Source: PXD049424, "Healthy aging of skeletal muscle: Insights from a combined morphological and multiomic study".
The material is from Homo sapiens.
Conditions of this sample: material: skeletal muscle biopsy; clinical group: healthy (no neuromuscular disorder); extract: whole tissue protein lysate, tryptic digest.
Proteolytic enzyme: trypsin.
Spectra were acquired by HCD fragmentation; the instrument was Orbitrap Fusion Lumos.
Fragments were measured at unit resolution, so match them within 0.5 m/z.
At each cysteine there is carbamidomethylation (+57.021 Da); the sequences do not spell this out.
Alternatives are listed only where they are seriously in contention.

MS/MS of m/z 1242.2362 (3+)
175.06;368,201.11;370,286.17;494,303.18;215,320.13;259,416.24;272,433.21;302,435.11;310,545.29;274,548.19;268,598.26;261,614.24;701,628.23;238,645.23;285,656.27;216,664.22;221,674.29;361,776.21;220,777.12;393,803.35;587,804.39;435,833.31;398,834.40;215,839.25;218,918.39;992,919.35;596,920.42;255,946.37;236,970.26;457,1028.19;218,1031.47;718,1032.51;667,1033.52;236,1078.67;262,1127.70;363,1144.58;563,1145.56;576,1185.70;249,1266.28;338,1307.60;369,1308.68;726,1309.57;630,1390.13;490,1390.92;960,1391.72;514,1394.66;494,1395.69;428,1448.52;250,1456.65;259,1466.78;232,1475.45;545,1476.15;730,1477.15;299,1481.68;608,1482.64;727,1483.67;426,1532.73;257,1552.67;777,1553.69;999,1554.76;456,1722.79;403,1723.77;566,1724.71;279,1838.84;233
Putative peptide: DLGM[Oxidation]DDLGIYSCDVTDTDGIASSYLIDEEELKR 0.90
PTMs: oxidation on M4; Theoretical neutral mass: 3723.6655 Da; Mass error: +5.7 ppm; Explained intensity: 50%; Bond coverage: 23 of 32; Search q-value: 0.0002; Protein's organism: Homo sapiens; Order not fixed by the main ion series: D1-G3, D6-L7, S11-D13, V14-D16, T17-D18, G19-I20
Fragment assignments: y1 at 175.06; y2 at 303.18; y3 at 416.24; y4 at 545.29; y5 at 674.29; y6 at 803.35; y7 at 918.39; y8 at 1031.47; y9 at 1144.58; y10 at 1307.60; y11 at 1394.66; y12 at 1481.68; y13 at 1552.67; y15 at 1722.79; y17 2+ at 970.26; y20 2+ at 1127.70; y23 2+ at 1308.68; y24 2+ at 1390.13; y26 2+ at 1475.45; b3 at 286.17; b4 at 433.21; b5 at 548.19; b7 at 776.21; b8 at 833.31; b9 at 946.37; y5-H2O at 656.27; b6-H2O at 645.23; a2 at 201.11; b8 isotope at 834.40; y7 isotope at 919.35; y11 isotope at 1395.69